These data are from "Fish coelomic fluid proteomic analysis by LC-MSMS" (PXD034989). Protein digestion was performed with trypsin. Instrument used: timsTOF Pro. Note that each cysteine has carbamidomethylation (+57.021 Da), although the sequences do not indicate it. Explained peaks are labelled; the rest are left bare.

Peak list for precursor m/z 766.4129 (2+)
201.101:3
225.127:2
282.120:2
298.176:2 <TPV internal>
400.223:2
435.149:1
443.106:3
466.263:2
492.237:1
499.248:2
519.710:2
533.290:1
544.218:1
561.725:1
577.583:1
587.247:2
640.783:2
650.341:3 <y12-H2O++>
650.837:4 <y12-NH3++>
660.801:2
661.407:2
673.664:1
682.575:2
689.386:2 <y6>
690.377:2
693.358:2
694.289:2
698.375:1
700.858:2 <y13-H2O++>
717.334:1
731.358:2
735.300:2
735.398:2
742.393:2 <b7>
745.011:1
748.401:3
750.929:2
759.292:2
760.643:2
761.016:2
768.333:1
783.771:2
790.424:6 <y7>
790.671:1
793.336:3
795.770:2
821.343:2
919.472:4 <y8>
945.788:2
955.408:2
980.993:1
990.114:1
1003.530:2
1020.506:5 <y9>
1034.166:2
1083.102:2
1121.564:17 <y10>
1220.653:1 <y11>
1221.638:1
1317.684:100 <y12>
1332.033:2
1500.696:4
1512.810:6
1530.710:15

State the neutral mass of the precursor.
A neutral mass of 1530.811 Da follows from (m/z − 1.00728) × 2.

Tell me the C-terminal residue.
Lysine, i.e. K.

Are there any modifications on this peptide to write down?
None to report.

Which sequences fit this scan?
ITPVTTETEIQATK (99%)

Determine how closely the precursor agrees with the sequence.
theoretical_mz=766.4143; error=-1.9 ppm.

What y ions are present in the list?
y6, y7, y8, y9, y10, y11 and y12.